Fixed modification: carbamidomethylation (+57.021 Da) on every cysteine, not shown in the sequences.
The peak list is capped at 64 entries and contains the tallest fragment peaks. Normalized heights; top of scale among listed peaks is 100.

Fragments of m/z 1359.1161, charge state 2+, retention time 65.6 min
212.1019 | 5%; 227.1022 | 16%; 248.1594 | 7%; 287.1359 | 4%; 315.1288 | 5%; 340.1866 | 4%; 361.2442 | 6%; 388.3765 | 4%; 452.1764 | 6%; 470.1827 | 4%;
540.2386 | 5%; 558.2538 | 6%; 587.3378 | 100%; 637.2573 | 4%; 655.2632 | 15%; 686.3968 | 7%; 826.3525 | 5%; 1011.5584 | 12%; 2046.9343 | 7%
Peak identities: 248.16 y2 +TK; 361.24 y3 +I; 587.34 y5 +PE; 686.40 y6 +V; 1011.56 y9 +PDL; 287.14 b3 +TAN; 558.25 b6 +AEA; 470.18 b5-NH3; 540.24 b6-H2O; 655.26 b7-NH3; 212.10 internal NP; 227.10 internal PE; 315.13 internal NAE; 340.19 internal PEI
Assignment: TANAEANPNAM[Oxidation]ETDEMPDLVPEITK 45%; TANAEANPNAMETDEM[Oxidation]PDLVPEITK 40%
Too few site-determining ions to place the modification firmly.

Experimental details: Sample organism: Phaeocystis antarctica. The proteins underwent trypsin digestion. Mass spectrometer: Q Exactive.